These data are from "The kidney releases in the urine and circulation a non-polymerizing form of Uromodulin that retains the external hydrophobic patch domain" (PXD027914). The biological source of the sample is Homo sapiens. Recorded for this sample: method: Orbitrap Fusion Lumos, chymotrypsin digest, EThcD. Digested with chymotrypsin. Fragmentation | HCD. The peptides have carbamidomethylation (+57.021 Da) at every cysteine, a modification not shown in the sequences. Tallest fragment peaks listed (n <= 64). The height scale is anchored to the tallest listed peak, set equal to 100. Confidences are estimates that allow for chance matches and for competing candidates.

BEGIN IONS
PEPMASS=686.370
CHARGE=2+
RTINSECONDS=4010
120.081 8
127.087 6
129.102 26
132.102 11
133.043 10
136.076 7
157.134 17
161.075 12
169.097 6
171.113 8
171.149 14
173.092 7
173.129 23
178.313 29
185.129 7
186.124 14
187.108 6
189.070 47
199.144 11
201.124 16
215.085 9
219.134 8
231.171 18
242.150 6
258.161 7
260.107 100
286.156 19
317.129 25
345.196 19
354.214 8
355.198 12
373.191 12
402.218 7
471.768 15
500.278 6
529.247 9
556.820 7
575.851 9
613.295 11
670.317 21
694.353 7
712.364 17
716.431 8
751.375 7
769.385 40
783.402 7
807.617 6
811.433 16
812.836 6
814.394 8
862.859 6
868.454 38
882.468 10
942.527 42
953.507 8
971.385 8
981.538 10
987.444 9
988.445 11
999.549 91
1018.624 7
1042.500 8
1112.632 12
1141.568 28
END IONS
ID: GMAIGPENSGKVVL
Confidence in the match: confident
PTMs: none | Calculated mass: 1370.7228 Da | Matched intensity: 52% | Cleavages seen: 8 of 13 | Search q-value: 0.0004 | Organism: Homo sapiens | Measured neutral mass: 1370.725 Da
Peak assignments: 260.107 b3; 999.549 y10; 189.070 b2; 942.527 y9; 1141.568 b12; 345.196 a4; 231.171 y2; 157.134 int. AI-CO; 471.768 y9²⁺; 171.149 int. VV-CO; 186.124 int. GK; 1112.632 y11; 161.075 a2; 373.191 b4; 199.144 int. VV; 613.295 int. PENSGK; 132.102 y1; 981.538 y10-H2O; 1042.500 b11; 716.431 y7; 171.113 int. IG; 556.820 y11²⁺; 185.129 int. AI; 242.150 int. AIG; 500.278 y10²⁺